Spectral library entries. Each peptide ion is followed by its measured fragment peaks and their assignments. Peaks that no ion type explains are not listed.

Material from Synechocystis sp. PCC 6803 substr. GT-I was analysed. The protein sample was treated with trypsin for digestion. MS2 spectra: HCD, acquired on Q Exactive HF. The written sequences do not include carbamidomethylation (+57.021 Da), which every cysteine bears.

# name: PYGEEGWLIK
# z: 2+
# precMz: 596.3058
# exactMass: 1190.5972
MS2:
(84.081 13) = imm K-NH3
(86.097 100) = imm L/I
(129.102 21) = y_1-H2O+
(130.086 15) = y_1-NH3+
(136.076 29) = imm Y
(147.113 32) = y_1+
(233.129 71) = a_2+
(260.197 14) = y_2+
(261.124 18) = b_2+
(373.281 8) = y_3+
(447.189 8) = b_4+
(745.423 8) = y_6+
(931.489 51) = y_8+
(1094.550 34) = y_9+
END
Confidence: almost certain, 99%

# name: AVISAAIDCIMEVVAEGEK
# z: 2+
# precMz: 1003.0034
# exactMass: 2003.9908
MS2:
(143.118 22) = a_2+
(171.113 21) = b_2+
(424.256 20) = b_5-H2O+
(495.292 18) = b_6-H2O+
(513.304 46) = b_6+
(533.256 36) = y_5+
(632.324 33) = y_6+
(860.437 20) = y_8+
(991.480 44) = y_9+
(1104.571 26) = y_10+
(1264.593 31) = y_11+
(1379.618 100) = y_12+
(1492.703 57) = y_13+
(1563.739 52) = y_14+
(1634.781 21) = y_15+
(1721.812 23) = y_16+
END
Confidence: almost certain, 99%

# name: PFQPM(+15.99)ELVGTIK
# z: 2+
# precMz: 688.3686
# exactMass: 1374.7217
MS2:
(101.071 40) = imm Q
(120.081 48) = imm F
(129.102 14) = y_1-H2O+
(130.087 10) = y_1-NH3+
(147.113 24) = y_1+
(217.134 75) = a_2+
(245.129 90) = b_2+
(260.197 12) = y_2+
(276.135 13) = internal FQ
(373.187 76) = b_3+
(418.266 24) = y_4+
(502.278 20) = y_9++
(517.335 15) = y_5+
(557.303 17) = y_10-H2O++
(939.552 76) = y_9-CH4SO+
(1003.550 100) = y_9+
(1114.581 11) = y_10-NH3+
(1131.605 10) = y_10+
END
Confidence: almost certain, 99%